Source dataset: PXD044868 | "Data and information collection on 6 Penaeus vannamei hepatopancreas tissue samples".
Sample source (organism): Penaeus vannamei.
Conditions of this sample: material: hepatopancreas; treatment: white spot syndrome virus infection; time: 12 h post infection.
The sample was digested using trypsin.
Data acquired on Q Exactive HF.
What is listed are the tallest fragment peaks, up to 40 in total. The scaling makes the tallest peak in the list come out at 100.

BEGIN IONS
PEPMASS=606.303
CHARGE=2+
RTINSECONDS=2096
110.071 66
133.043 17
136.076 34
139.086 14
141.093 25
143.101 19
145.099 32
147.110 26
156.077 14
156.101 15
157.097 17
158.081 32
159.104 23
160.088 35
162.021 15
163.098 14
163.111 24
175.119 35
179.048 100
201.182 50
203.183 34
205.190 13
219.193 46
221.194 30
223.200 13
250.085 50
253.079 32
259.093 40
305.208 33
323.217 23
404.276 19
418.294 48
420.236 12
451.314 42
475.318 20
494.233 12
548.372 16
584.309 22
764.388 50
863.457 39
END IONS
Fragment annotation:
- y1+, 179.048
- y2+, 250.085
- b4+, 764.388
- b1+, 418.294
- b5+, 863.457
- b2+, 475.318
- imm(C(cam)), 133.043
Possible peptides:
1. (itraq8)-IGC(cam)EVVAC(cam)	99%
Modifications: an iTRAQ 8-plex tag on the N-terminus, carbamidomethylation on C3 and carbamidomethylation on C8
Formula: C43[13C]7H86N13[15N]O16S2
Calculated monoisotopic mass: 1210.5993 Da
Protein: thioredoxin-dependent peroxiredoxin (C7M84_012084, D0FH89)
Neutral mass: 1210.591 Da
Termini: one end was not made by the enzyme